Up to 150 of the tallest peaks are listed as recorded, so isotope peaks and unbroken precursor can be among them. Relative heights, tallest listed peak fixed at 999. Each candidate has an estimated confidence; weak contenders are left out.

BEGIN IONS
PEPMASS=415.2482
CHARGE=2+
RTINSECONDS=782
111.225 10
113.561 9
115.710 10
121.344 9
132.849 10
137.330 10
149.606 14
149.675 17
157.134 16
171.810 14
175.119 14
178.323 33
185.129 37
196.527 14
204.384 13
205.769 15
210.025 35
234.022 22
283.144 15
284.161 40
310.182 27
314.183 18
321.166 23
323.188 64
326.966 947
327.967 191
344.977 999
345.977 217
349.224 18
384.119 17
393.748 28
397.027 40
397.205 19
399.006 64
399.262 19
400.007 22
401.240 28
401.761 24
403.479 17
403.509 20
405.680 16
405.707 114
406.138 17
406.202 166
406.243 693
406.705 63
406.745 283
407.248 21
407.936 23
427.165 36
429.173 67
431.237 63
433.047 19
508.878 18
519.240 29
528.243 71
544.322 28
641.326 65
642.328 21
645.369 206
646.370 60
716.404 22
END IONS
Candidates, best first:
1. IATIQQR (98%)
Elemental formula: C35H64N12O11 | Calculated mass: 828.4818 Da | Error: +0.1 ppm | Matched intensity: 29% | Bond coverage: 5 of 6 | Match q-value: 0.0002 | Measured neutral mass: 828.482 Da | Residues whose order the peaks leave open: none
Fragment annotation:
175.119  y1
431.237  y3
544.322  y4
645.369  y5
323.188  y5 2+
716.404  y6
185.129  b2
399.262  b4
314.183  y5-H2O 2+
157.134  a2
406.243  prec-H2O 2+
406.745  prec-H2O 2+ 13C
407.248  prec-H2O 2+ 13C2
646.370  y5 13C

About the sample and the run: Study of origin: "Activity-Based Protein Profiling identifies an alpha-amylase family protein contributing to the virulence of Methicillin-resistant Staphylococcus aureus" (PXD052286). Origin (species): Staphylococcus aureus. Sample details: strain: USA300 JE2; material: cells; medium: tryptic soy agar with 100 mM MgCl2; time: 24 h growth; extract: streptavidin enrichment of probe-labelled proteins. Digested with trypsin. Spectra were recorded on LTQ Orbitrap using CID fragmentation.